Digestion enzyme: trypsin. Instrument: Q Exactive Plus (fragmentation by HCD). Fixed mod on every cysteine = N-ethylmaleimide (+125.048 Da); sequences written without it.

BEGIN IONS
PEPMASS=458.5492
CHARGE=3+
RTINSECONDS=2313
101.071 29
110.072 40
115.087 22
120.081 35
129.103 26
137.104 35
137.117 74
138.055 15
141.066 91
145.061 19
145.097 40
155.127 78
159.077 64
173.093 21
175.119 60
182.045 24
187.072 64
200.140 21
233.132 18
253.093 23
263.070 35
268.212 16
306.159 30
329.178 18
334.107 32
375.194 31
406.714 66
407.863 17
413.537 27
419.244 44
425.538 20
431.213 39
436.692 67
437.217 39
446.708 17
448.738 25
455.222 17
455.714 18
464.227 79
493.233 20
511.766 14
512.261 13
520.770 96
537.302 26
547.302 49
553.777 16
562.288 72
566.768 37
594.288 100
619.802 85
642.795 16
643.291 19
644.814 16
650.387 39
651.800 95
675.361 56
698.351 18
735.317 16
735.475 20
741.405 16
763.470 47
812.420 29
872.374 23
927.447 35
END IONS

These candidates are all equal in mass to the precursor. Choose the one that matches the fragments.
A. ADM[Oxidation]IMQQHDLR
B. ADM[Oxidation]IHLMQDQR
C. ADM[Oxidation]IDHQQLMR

C
Matches among the b and y ions: 8 for A, 8 for B and 14 for C.

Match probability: 99%
Peak assignments: 594.288 (y9 2+), 520.770 (y8 2+), 651.800 (y10 2+), 619.802 (y10-CH4SO 2+), 464.227 (y7 2+), 562.288 (y9-CH4SO 2+), 406.714 (y6 2+), 159.077 (a2), 187.072 (b2), 175.119 (y1), 675.361 (y5), 547.302 (y4), 419.244 (y3), 110.072 (imm(H)), 437.217 (precursor-CH4SO 3+), 263.070 (DM[Oxidation] internal), 927.447 (y7), 334.107 (b3), 306.159 (y2), 812.420 (y6), 101.071 (imm(Q)), 253.093 (DH internal), 643.291 (y10-NH3 2+), 455.714 (y7-NH3 2+), 455.222 (y7-H2O 2+), 642.795 (y10-H2O 2+), 511.766 (y8-H2O 2+), 512.261 (y8-NH3 2+)